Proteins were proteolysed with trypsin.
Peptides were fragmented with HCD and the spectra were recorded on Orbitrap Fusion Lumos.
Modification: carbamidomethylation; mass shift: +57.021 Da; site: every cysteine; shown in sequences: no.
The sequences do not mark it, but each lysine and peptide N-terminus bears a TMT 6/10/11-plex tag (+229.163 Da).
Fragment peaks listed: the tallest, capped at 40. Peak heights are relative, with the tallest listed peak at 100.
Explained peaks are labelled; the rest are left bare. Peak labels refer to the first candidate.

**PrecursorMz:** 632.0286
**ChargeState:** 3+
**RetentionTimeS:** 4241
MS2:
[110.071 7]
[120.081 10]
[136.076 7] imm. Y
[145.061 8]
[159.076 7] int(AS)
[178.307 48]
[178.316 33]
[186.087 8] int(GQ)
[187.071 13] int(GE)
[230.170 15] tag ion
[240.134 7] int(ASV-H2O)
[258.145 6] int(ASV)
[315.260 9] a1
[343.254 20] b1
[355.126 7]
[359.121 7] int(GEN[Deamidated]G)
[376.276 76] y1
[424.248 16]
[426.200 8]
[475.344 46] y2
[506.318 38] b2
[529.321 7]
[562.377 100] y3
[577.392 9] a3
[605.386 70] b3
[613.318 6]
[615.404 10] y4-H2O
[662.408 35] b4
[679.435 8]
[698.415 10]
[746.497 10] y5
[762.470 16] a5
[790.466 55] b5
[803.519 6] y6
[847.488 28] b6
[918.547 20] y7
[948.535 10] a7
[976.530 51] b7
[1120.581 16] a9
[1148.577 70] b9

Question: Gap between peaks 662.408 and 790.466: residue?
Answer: Observed 128.058, residue mass 128.059, matched to glutamine (Q).

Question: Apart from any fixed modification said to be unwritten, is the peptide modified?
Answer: Yes, the peptide has deamidation on N8.

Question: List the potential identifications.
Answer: IYVGQGEN[Deamidated]GIASVK, 0.98

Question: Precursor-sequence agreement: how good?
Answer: From the calculated m/z, 632.0277, an error of +1.4 ppm follows.

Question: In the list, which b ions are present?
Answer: b1, b2, b3, b4, b5, b6, b7 and b9.

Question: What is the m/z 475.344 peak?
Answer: The identity of the m/z 475.344 peak is y2: the last 2 residues (VK), charge 1+.